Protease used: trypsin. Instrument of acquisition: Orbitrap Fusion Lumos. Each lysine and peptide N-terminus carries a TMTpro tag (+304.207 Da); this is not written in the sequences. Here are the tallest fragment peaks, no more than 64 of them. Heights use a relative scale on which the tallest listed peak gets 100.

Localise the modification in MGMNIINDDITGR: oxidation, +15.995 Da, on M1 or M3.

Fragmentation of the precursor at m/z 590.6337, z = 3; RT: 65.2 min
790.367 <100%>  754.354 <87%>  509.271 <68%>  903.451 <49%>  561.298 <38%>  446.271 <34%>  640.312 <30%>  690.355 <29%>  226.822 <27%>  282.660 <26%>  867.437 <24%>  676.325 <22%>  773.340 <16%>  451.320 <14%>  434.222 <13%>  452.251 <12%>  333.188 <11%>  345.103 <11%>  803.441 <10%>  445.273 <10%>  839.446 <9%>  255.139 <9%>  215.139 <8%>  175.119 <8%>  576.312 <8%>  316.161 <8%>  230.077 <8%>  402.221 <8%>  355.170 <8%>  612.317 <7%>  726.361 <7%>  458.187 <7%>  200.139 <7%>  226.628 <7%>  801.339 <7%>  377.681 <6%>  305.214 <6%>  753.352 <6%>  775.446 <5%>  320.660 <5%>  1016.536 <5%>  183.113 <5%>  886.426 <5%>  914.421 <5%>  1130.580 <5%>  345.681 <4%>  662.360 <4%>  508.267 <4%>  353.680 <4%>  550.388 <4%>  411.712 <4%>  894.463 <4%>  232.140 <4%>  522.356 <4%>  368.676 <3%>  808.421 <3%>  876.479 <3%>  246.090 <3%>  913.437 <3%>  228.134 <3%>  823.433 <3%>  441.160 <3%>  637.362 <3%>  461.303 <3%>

Ion evidence (b1 at 452.251 and b2 at 509.271) fits M1, not M3. With the modification at M1, the peptide reads M[Oxidation]GMNIINDDITGR.

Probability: 99%
Assigned peaks: 175.119 y1, 200.139 internal NI-CO, 215.139 internal IT, 228.134 internal NI, 230.077 internal ND, 232.140 y2, 246.090 internal MN, 305.214 cleaved tag, 316.161 y3-NH3, 333.188 y3, 345.103 internal NDD, 445.273 b2-CH4SO, 446.271 y4, 452.251 b1, 458.187 internal INDD, 509.271 b2, 561.298 y5, 576.312 b3-CH4SO, 612.317 a3, 640.312 b3, 676.325 y6, 690.355 b4-CH4SO, 726.361 a4, 754.354 b4, 773.340 y7-NH3, 790.367 y7, 803.441 b5-CH4SO, 839.446 a5, 867.437 b5, 886.426 y8-NH3, 903.451 y8, 1016.536 y9, 1130.580 y10